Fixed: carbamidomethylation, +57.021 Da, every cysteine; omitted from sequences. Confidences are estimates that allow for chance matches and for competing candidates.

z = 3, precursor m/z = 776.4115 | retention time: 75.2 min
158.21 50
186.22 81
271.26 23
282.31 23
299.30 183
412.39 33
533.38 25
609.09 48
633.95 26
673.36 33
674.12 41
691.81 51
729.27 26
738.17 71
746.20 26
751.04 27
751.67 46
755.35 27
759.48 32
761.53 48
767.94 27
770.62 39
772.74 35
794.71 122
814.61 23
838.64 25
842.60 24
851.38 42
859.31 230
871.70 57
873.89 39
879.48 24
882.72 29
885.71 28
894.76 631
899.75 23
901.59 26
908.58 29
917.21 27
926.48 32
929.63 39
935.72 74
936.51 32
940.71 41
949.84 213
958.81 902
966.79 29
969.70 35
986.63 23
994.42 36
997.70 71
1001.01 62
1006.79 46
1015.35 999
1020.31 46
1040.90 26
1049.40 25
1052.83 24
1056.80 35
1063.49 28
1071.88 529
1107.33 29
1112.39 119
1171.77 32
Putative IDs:
- NALLQAELEELRSVVEQTER | very high, 99%
Modifications: none
Chemical formula: C98H167N29O36
Cleavages seen: 11 of 19
From protein: Myosin-6 (LOC110087834, A0ABM5EJ37)
Protein positions: 1680-1699
Observed mass: 2326.213 Da
Order not shown by the fragments: L11-V14, V15-E16, Q17-R20
Assigned peaks: 533.38 y4, 761.53 y6, 609.09 y10 2+, 738.17 y12 2+, 794.71 y13 2+, 859.31 y14 2+, 894.76 y15 2+, 958.81 y16 2+, 1015.35 y17 2+, 1071.88 y18 2+, 1107.33 y19 2+, 186.22 b2, 299.30 b3, 412.39 b4, 842.60 y7-H2O, 929.63 y8-H2O, 949.84 y16-H2O 2+, 271.26 a3

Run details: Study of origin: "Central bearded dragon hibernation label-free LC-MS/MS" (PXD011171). The sample material stems from Pogona vitticeps. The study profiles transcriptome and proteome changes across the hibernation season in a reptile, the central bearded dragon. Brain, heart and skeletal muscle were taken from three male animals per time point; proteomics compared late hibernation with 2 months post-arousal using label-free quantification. Proteins were proteolysed with trypsin. Source instrument: Orbitrap Fusion Lumos. Expect fragment mass errors of up to 0.5 m/z.